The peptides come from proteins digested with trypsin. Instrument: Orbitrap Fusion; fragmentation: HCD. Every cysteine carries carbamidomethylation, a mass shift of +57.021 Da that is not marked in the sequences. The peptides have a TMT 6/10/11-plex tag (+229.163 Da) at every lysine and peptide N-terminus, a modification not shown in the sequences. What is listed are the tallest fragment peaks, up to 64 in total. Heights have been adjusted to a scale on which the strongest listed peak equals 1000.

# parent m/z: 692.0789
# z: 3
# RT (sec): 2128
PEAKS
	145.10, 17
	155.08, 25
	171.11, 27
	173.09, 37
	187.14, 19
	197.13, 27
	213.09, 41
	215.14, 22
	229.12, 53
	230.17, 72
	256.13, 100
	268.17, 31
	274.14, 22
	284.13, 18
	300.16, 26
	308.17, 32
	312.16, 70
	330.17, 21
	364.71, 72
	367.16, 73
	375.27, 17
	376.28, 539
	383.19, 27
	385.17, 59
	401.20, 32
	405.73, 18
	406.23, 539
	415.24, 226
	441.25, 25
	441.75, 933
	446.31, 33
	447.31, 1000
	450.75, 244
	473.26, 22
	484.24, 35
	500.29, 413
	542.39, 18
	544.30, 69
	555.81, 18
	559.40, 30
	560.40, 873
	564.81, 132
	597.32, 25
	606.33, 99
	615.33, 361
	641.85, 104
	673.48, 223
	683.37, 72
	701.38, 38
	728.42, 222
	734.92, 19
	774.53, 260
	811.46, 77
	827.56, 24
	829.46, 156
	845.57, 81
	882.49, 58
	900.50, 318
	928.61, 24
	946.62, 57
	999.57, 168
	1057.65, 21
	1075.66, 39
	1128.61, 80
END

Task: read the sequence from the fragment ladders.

The precursor's neutral mass is 2073.215 Da, given m/z 692.0789 and charge 3+.

y series, C-terminal residue first, counted from water plus a proton (19.018):
y1 376.28: +357.26 = K(+229.16)
y2 447.31: +71.03 = A
y3 560.40: +113.09 = L/I
y4 673.48: +113.08 = L/I
y5 774.53: +101.05 = T
y6 845.57: +71.04 = A
y7 946.62: +101.05 = T
y8 1075.66: +129.04 = E
Remainder from the last y ion to MH+: 998.56 = an unread stretch

Stepping through the b ions from the N-terminus, beginning from a proton (1.007):
b(n) 473.26: +472.25 = a gap, perhaps D + Q, or E + N, or G + W, after taking off the terminal +229.16
b(n) 544.30: +71.04 = A
b(n) 615.33: +71.03 = A
b(n) 728.42: +113.09 = L/I
b(n) 829.46: +101.04 = T
b(n) 900.50: +71.04 = A
b(n) 999.57: +99.07 = V
b(n) 1128.61: +129.04 = E

Partial sequence: [gap 472.25]AALTAVETATLLAK. Mass does not tell L from I, so L stands for either.

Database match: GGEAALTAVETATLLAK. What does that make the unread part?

[TMT6plex]-GGE accounts for the 472.25 gap (calc. 472.248).
Whole peptide: calculated 2073.209 Da, measured 2073.215.

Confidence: almost certain
Labelled peaks: 145.10 (internal TA-CO) | 155.08 (internal TA-H2O) | 171.11 (internal AV) | 173.09 (internal TA) | 187.14 (internal LT-CO) | 197.13 (internal LT-H2O) | 215.14 (internal LT) | 229.12 (internal VE) | 230.17 (cleaved tag) | 256.13 (internal TAT-H2O) | 274.14 (internal TAT) | 300.16 (internal AVE) | 312.16 (internal VET-H2O) | 330.17 (internal VET) | 376.28 (y1+) | 447.31 (y2+) | 473.26 (b3+) | 542.39 (y3-H2O+) | 544.30 (b4+) | 560.40 (y3+) | 597.32 (b5-H2O+) | 615.33 (b5+) | 673.48 (y4+) | 728.42 (b6+) | 774.53 (y5+) | 811.46 (b7-H2O+) | 827.56 (y6-H2O+) | 829.46 (b7+) | 845.57 (y6+) | 882.49 (b8-H2O+) | 900.50 (b8+) | 928.61 (y7-H2O+) | 946.62 (y7+) | 999.57 (b9+) | 1057.65 (y8-H2O+) | 1075.66 (y8+) | 1128.61 (b10+)